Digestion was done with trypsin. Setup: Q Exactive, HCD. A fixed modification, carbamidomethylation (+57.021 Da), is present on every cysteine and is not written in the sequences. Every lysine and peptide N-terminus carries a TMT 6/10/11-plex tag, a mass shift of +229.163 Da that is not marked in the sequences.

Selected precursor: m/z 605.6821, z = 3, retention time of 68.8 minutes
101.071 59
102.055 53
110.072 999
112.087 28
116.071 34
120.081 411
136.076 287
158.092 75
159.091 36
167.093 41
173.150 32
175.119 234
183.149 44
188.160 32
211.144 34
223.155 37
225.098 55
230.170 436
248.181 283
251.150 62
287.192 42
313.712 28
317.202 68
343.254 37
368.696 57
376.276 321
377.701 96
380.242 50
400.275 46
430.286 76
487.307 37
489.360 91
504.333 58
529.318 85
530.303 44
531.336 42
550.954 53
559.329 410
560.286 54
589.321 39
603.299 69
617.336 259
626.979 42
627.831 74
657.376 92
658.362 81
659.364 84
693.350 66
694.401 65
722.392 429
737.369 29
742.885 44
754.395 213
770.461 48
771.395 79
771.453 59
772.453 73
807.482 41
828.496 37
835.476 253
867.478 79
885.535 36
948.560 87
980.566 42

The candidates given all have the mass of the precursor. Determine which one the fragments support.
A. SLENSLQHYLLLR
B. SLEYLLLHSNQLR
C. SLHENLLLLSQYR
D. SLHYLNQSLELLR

Answer: B
Matched b and y fragment ions: 4 for A, 13 for B, 3 for C and 3 for D.

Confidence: firm
Peak assignments: 101.071 imm(Q); 102.055 imm(E); 110.072 imm(H); 112.087 imm(R-NH3); 136.076 imm(Y); 158.092 y1-NH3; 175.119 y1; 223.155 LH-CO internal; 225.098 HS internal; 230.170 cleaved tag; 251.150 LH internal; 317.202 b1; 368.696 y6-H2O 2+; 377.701 y6 2+; 430.286 b2; 530.303 y4; 531.336 a3; 559.329 b3; 617.336 y5; 694.401 a4; 722.392 b4; 737.369 y6-NH3; 754.395 y6; 807.482 a5; 835.476 b5; 867.478 y7; 948.560 b6; 980.566 y8